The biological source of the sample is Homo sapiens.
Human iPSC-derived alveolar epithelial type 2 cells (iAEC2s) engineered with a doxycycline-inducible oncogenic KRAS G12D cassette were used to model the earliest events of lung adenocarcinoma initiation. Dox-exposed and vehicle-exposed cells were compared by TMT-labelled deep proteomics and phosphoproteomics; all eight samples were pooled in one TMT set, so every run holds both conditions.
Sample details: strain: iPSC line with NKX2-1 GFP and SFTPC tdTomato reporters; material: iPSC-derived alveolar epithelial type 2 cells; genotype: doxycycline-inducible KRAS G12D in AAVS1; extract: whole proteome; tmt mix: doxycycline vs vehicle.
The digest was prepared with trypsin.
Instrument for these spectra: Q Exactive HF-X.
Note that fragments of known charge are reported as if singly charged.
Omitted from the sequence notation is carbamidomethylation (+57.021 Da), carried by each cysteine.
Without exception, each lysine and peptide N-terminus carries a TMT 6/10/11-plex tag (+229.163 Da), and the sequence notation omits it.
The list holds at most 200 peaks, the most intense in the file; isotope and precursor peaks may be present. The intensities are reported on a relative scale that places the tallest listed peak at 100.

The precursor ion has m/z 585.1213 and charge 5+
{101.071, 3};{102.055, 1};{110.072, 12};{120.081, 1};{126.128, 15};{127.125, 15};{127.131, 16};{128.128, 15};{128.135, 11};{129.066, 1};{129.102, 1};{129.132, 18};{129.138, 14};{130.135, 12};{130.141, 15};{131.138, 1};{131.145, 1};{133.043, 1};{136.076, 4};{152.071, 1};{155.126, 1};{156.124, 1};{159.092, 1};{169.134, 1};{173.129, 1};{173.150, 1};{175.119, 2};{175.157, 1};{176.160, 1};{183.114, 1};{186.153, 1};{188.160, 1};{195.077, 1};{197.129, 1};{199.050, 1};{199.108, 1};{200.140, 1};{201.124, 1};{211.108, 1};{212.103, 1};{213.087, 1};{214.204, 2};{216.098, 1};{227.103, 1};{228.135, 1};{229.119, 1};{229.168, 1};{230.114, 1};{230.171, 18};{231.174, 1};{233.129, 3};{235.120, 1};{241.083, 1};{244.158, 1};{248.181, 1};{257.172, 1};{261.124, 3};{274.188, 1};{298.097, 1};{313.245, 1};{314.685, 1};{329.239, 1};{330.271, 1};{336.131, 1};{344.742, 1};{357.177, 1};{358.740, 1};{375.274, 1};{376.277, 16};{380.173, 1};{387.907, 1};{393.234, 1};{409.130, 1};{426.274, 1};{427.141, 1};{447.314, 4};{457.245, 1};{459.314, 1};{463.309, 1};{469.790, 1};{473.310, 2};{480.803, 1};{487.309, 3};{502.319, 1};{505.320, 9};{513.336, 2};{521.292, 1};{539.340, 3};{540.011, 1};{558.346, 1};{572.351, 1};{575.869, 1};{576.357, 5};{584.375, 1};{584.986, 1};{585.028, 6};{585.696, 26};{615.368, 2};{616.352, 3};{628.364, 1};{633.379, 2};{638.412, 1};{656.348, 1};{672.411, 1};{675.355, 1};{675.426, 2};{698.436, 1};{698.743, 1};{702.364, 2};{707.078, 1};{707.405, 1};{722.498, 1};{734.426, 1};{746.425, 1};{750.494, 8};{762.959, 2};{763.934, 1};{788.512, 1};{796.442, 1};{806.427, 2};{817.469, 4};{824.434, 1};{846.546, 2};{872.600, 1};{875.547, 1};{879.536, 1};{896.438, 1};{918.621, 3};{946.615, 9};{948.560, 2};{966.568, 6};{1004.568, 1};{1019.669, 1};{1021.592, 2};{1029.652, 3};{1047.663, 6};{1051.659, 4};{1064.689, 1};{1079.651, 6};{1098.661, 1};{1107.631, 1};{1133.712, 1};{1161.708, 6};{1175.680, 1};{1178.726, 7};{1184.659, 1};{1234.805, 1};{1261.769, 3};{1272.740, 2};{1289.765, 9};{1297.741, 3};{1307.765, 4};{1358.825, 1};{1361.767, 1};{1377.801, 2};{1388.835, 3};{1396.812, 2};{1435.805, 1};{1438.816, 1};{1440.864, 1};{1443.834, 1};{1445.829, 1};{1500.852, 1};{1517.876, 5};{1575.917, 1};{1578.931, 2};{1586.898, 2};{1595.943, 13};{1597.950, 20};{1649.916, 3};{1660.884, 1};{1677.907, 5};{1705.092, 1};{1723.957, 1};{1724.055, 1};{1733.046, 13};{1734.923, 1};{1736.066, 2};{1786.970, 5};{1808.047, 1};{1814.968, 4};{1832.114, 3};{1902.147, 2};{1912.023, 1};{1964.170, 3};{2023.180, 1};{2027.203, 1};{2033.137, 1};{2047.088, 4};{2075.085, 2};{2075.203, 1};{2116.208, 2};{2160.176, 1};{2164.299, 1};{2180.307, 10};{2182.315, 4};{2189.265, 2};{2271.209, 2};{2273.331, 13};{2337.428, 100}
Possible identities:
1) YKPVTNQVECHPYLTQEK | confident, 99%
Modified residues: only the fixed ones
Calculated mass: 2920.5725 Da
Mass error: -0.8 ppm
Matched intensity: 45%
Cleavages seen: 16 of 17
Residues whose order the peaks leave open: P3-V4
Explained peaks: 129.132 tag reporter, 230.171 whole tag, 376.277 y1, 127.131 tag reporter, 128.128 tag reporter, 126.128 tag reporter, 127.125 tag reporter, 130.141 tag reporter, 129.138 tag reporter, 130.135 tag reporter, 110.072 immonium H, 128.135 tag reporter, 946.615 b4, 505.320 y2, 1289.765 b7, 750.494 b2, 1161.708 b6, 1047.663 b5, 1517.876 b9, 1786.970 a11, 1677.907 b10, 136.076 immonium Y, 1814.968 b11, 2047.088 a13, 918.621 a4, 487.309 y2-H2O, 1261.769 a7, 101.071 immonium Q, 616.352 y3-NH3, 1029.652 b5-H2O, 1388.835 b8, 1649.916 a10, 2075.085 b13, 633.379 y3, 615.368 y3-H2O, 2271.209 b15-H2O, 806.427 b16+++, 1272.740 b7-NH3, 102.055 immonium E, 722.498 a2, 1107.631 y7, 244.158 y2-H2O++, 133.043 immonium C(cam), 1500.852 b9-NH3, 734.426 y4, 1133.712 a6, 427.141 int. ECH, 231.174 whole tag isotope, 572.351 b6-H2O++, 1660.884 b10-NH3, 1912.023 b12, 1019.669 a5, 131.138 tag reporter, 393.234 b1, 357.177 int. QVE, 409.130 int. ECH-H2O, 131.145 tag reporter